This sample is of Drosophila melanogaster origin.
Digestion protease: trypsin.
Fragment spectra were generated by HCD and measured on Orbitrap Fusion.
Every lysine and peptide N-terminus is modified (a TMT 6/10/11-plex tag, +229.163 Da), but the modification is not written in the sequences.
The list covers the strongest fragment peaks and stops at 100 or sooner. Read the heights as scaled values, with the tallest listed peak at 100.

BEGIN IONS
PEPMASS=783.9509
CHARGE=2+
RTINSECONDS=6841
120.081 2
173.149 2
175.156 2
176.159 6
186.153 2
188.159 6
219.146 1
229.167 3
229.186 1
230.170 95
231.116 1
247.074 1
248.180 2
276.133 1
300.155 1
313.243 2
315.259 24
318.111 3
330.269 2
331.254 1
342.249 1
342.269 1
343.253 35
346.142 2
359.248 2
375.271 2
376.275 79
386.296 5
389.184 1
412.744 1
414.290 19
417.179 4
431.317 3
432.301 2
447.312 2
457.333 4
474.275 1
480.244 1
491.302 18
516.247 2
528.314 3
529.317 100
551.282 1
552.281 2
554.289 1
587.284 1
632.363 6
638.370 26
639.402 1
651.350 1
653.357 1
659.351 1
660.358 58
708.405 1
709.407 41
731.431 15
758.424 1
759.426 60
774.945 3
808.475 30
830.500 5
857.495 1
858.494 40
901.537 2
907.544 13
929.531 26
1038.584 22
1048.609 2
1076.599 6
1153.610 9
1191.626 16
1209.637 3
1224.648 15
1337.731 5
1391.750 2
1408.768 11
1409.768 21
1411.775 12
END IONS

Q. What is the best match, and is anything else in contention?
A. LADMVVAFDK
Confidence: 0.99

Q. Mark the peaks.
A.
529.317 → b3
230.170 → cleaved tag
376.275 → y1
759.426 → b5
660.358 → b4
709.407 → y4
858.494 → b6
343.253 → b1
808.475 → y5
929.531 → b7
638.370 → y3
315.259 → a1
1038.584 → y7
414.290 → b2
491.302 → y2
1191.626 → b9
731.431 → a5
1224.648 → y9
907.544 → y6
1153.610 → y8
1076.599 → b8
632.363 → a4
830.500 → a6
386.296 → a2
417.179 → int ADMV
318.111 → int ADM
774.945 → p-H2O 2+
120.081 → F immonium
346.142 → int DMV
1048.609 → a8
901.537 → a7
359.248 → y1-NH3
247.074 → int DM
474.275 → y2-NH3
231.116 → int MV

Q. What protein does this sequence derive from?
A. C-1-tetrahydrofolate synthase, cytoplasmic (pug, O96553), residues 619 to 628 (not unique: other genes encoding it, 1).

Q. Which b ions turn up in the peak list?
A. b1, b2, b3, b4, b5, b6, b7, b8 and b9.